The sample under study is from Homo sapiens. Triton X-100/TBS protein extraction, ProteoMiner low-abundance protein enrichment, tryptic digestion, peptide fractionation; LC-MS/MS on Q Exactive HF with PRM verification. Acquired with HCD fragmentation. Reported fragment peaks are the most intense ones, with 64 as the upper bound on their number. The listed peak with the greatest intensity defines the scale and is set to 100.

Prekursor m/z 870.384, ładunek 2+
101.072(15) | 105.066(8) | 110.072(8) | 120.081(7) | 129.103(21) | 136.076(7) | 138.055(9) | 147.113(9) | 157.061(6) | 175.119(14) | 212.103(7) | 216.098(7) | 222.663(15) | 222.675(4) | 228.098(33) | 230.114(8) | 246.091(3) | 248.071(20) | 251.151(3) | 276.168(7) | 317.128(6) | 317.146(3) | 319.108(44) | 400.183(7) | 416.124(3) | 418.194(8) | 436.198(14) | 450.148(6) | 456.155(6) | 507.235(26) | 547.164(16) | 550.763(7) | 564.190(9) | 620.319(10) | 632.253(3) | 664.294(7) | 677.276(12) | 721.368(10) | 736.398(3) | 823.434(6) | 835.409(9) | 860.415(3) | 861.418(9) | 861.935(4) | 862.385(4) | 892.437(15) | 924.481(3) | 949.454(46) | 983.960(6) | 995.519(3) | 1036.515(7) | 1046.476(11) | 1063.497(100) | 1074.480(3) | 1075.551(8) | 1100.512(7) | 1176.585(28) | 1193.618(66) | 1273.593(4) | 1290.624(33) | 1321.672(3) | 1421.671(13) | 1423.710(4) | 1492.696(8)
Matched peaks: 175.119 -> y1 | 276.168 -> y2 | 436.198 -> y3 | 507.235 -> y4 | 620.319 -> y5 | 721.368 -> y6 | 835.409 -> y7 | 892.437 -> y8 | 949.454 -> y9 | 1063.497 -> y10 | 1176.585 -> y11 | 1290.624 -> y12 | 1421.671 -> y13 | 1492.696 -> y14 | 248.071 -> b2 | 319.108 -> b3 | 450.148 -> b4 | 564.190 -> b5 | 677.276 -> b6 | 1046.476 -> y10-17 | 1273.593 -> y12-17 | 547.164 -> b5-17 | 216.098 -> int(NT) | 246.091 -> int(MN) | 317.128 -> int(AMN)
Best match: SC(cam)AMNINGGNTLAC(cam)TR
Posterior probability: 99%
PTMs: carbamidomethylation on C2 and carbamidomethylation on C14
Chemical formula: C66H114N24O25S3
Calculated mass: 1738.7549 Da
Taxon: Homo sapiens
Neutral mass: 1738.753 Da